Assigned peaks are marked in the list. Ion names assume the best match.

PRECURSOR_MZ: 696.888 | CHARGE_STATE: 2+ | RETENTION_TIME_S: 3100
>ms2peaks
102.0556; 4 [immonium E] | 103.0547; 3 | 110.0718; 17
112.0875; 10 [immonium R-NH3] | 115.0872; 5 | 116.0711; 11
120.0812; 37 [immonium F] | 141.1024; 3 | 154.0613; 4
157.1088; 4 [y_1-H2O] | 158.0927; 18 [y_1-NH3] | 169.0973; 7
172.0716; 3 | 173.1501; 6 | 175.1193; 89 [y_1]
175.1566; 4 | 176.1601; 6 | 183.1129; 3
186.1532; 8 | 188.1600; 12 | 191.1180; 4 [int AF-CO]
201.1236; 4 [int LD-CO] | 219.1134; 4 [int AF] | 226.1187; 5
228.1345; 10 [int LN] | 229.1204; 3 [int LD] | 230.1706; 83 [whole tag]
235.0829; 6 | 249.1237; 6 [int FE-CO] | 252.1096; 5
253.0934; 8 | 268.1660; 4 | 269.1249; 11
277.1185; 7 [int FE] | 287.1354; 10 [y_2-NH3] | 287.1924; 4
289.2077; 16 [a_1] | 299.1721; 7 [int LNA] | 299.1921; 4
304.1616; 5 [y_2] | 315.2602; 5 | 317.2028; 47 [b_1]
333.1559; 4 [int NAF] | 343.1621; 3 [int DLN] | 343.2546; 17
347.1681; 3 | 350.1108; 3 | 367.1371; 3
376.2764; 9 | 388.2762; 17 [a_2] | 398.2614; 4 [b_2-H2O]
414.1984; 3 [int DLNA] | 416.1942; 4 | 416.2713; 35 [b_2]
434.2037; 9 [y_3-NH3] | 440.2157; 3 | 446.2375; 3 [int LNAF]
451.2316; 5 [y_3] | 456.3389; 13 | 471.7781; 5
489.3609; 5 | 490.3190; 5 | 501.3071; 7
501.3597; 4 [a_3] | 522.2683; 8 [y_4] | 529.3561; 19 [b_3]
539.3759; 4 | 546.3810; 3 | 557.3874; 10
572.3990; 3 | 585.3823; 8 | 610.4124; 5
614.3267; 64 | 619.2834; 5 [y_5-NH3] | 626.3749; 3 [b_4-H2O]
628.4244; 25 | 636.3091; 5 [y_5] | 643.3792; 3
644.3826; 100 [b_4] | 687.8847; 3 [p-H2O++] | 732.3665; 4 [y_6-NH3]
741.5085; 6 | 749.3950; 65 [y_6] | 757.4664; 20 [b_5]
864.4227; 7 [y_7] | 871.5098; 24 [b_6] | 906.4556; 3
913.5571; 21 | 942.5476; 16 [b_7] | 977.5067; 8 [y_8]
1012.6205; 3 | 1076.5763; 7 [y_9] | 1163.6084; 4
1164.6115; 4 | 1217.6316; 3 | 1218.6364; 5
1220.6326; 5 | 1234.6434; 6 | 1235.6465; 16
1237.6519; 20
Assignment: [+229.1629]-SVLDLNAFER - firm, 99%
Mods: a TMT 6/10/11-plex tag on the N-terminus | Calculated mass: 1391.7612 Da | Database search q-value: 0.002

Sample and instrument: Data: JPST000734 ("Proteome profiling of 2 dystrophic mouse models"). The sample comes from Mus musculus. Sample details: strain: C57BL/6 background; material: tibialis anterior muscle; health: mixed: healthy and Duchenne muscular dystrophy models; time: 80 weeks of age; multiplexed genotypes: wild type, mdx, mdx52 (3 mice each); fraction: IEF fraction 40. Protein digestion was performed with trypsin. The spectra come from Q Exactive, and fragmentation was by HCD.